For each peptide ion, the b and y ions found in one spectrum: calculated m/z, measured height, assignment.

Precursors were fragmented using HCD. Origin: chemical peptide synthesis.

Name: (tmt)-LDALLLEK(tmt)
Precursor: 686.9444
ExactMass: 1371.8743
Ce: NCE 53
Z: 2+
mz_array: [458.281, 529.318, 642.402, 343.254, 376.276, 505.318, 755.486, 618.402, 731.486]
intensity_array: [1000, 480, 220, 160, 140, 60, 50, 40, 20]
assignment: ["b2", "b3", "b4", "b1", "y1", "y2", "b5", "y3", "y4"]

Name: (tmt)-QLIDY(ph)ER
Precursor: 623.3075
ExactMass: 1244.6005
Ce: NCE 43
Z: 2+
mz_array: [175.119, 358.229, 547.191, 699.424, 471.313, 584.397, 888.386, 662.218, 1071.496, 775.302, 304.162, 942.453]
intensity_array: [1000, 470, 340, 330, 310, 110, 90, 70, 70, 60, 40, 30]
assignment: ["y1", "b1", "y3", "b4", "b2", "b3", "y6", "y4", "b6", "y5", "y2", "b5"]

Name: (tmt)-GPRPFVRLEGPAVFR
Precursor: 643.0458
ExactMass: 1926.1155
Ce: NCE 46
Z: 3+
mz_array: [175.119, 646.367, 287.192, 775.410, 322.187, 888.494, 589.346, 641.385, 270.676, 492.293, 421.256, 520.322, 540.346, 572.335, 694.396, 392.737, 442.271, 718.422, 753.941, 883.535, 669.896, 803.475]
intensity_array: [1000, 350, 250, 120, 110, 110, 80, 70, 60, 60, 50, 50, 40, 40, 40, 30, 30, 30, 30, 30, 20, 20]
assignment: ["y1", "y6", "b1", "y7", "y2", "y8", "y5", "b9^2+", "b3^2+", "y4", "y3", "b7^2+", "b3", "y10^2+", "y12^2+", "b5^2+", "b6^2+", "b11^2+", "b12^2+", "b6", "b10^2+", "b13^2+"]

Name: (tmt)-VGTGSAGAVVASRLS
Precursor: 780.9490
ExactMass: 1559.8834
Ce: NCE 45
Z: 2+
mz_array: [830.457, 759.420, 329.239, 929.525, 802.478, 386.260, 631.361, 702.398, 930.537, 1232.659, 487.308, 544.329, 533.304, 632.373, 375.235, 462.267, 731.441, 1028.594, 1074.590, 859.500, 219.134, 671.886, 1099.631, 1186.663]
intensity_array: [1000, 740, 510, 370, 310, 300, 250, 170, 170, 170, 140, 140, 130, 120, 100, 90, 80, 80, 80, 70, 60, 50, 50, 40]
assignment: ["b8", "b7", "b1", "b9", "y8", "b2", "b5", "b6", "y10", "y14", "b3", "b4", "y5", "y6", "y3", "y4", "y7", "b10", "y12", "y9", "y2", "b13^2+", "b11", "b12"]

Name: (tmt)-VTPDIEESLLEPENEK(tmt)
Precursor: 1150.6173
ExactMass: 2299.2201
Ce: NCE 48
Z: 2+
mz_array: [329.239, 642.366, 430.286, 376.276, 845.457, 619.361, 505.318, 755.450, 884.493, 1013.535, 1100.567, 748.404, 974.499]
intensity_array: [1000, 550, 480, 310, 150, 120, 100, 70, 70, 70, 50, 30, 10]
assignment: ["b1", "b4", "b2", "y1", "y5", "y3", "y2", "b5", "b6", "b7", "b8", "y4", "y6"]

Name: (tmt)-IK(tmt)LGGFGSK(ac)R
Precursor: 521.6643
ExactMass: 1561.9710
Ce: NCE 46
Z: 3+
mz_array: [175.119, 343.254, 750.389, 464.323, 350.760, 566.368, 863.473, 537.857, 610.869, 489.278, 693.368, 609.884, 435.812, 636.346, 345.224, 407.302, 700.512, 432.257]
intensity_array: [1000, 460, 460, 350, 320, 320, 290, 220, 220, 190, 160, 130, 100, 100, 80, 70, 50, 40]
assignment: ["y1", "b1", "y7", "b5^2+", "b2^2+", "b7^2+", "y8", "b6^2+", "y9^2+", "y4", "y6", "b8^2+", "b4^2+", "y5", "y2", "b3^2+", "b2", "y3"]

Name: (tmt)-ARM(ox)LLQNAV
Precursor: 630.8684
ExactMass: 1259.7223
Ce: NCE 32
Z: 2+
mz_array: [536.810, 572.329, 479.789, 189.123, 303.166, 415.760, 830.512, 958.571, 431.225, 457.308, 118.086, 359.218, 301.207, 544.309, 717.428, 1072.614]
intensity_array: [1000, 987, 304, 165, 114, 114, 89, 89, 63, 63, 51, 51, 38, 25, 25, 25]
assignment: ["b7^2+", "b8^2+", "b6^2+", "y2", "y3", "b5^2+", "b5", "b6", "y4", "b2", "y1", "b4^2+", "b1", "y5", "b4", "b7"]

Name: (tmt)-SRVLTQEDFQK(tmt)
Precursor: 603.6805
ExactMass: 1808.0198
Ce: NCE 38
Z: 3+
mz_array: [579.819, 376.276, 651.403, 504.334, 766.430, 522.306, 237.155, 457.785, 1158.632, 895.472, 653.354, 393.755, 717.383, 343.232, 286.690, 685.456, 252.671, 317.202, 326.205, 786.503, 914.562, 1023.531, 1043.605, 1124.578, 1305.700]
intensity_array: [1000, 643, 500, 428, 190, 167, 143, 119, 95, 83, 71, 60, 60, 48, 36, 36, 24, 24, 24, 24, 24, 24, 24, 24, 24]
assignment: ["b8^2+", "y1", "y3", "y2", "y4", "b7^2+", "b2^2+", "b6^2+", "b8", "y5", "b9^2+", "b5^2+", "b10^2+", "b4^2+", "b3^2+", "b4", "y2^2+", "b1", "y3^2+", "b5", "b6", "y6", "b7", "y7", "b9"]

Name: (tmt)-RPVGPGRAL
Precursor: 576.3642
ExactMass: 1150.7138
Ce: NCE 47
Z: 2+
mz_array: [766.457, 386.271, 570.336, 793.488, 132.102, 475.298, 513.314, 203.139, 320.211, 639.414, 669.404, 359.240, 368.737, 397.248, 416.262, 510.817]
intensity_array: [1000, 470, 250, 180, 160, 160, 130, 100, 80, 70, 60, 40, 40, 40, 40, 40]
assignment: ["y8", "b1", "y6", "b6", "y1", "b7^2+", "y5", "y2", "b4^2+", "b4", "y7", "y3", "b5^2+", "b6^2+", "y4", "b8^2+"]